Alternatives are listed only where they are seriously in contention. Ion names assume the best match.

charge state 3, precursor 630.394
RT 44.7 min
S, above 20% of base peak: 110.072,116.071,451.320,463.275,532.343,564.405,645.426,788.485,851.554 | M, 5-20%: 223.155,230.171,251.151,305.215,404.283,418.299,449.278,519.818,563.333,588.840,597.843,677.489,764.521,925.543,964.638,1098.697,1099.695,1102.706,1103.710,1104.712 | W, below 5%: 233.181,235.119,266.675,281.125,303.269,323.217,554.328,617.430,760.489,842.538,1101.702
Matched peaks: 451.320 y1, 564.405 y2, 677.489 y3, 764.521 y4, 851.554 y5, 964.638 y6, 1101.702 y7, 404.283 b1, 532.343 b2, 645.426 b3, 788.485 b4, 925.543 b5, 463.275 b5²⁺, 519.818 b6²⁺, 563.333 b7²⁺, 554.328 b7-H2O²⁺, 597.843 b8-H2O²⁺, 617.430 a3, 760.489 a4, 223.155 internal HI-CO, 251.151 internal HI, 281.125 internal E(me)H, 110.072 Imm-H, 305.215 intact tag, 1102.706 y7 13C
Suggested sequence: (tmtpro)-VQIE(me)HISSLIK(tmtpro), high, 90%
Elemental formula: C74[13C]14H151N17[15N]4O23
Explained intensity: 81%
Organism: Homo sapiens

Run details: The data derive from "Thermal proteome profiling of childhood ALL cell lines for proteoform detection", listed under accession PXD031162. Sample source (organism): Homo sapiens. Cells heated 3 min at 8 temperatures (41–63 °C), freeze-thaw lysis, soluble fraction digested with Lys-C/trypsin, TMTpro 16-plex labeled (two cell lines per set), HiRIEF fractionation (pI 3-10), nanoLC C18 on Q Exactive HF, DDA top5 HCD. Sample conditions: material: cells; health: childhood B cell precursor acute lymphoblastic leukemia; extract: soluble protein after heat treatment; fraction: 57. Peptides were produced with trypsin as the protease. Tandem mass spectra were obtained on Q Exactive HF by means of HCD fragmentation.